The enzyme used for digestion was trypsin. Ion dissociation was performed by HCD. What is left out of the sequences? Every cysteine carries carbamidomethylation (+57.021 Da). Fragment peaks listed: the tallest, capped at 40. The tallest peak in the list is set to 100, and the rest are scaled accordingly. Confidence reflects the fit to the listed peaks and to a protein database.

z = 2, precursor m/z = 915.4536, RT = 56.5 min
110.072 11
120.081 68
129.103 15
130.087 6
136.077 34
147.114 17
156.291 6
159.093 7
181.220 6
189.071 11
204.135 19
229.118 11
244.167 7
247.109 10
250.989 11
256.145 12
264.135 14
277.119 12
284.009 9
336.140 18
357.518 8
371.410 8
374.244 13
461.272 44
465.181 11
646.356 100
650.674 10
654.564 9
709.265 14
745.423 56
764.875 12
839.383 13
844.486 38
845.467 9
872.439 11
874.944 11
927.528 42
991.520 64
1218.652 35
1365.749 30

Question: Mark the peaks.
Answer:
mz,ion
646.356,y7
120.081,immonium F
991.520,y10
745.423,y8
461.272,y5
927.528,y10-CH4SO
844.486,y9
1218.652,y12
204.135,y2
336.140,b3
147.114,y1
129.103,y1-H2O
709.265,b6-NH3
374.244,y4
839.383,b7
277.119,internal-FE
465.181,b4
189.071,b2
130.087,y1-NH3

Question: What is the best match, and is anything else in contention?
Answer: MGFEFNIM[Oxidation]VVGQSGLGK [0.99]

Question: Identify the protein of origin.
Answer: Septin-12 (SEPTIN12, Q8IYM1), residues 46 to 62.

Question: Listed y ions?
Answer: y1, y2, y4, y5, y7, y8, y9, y10 and y12.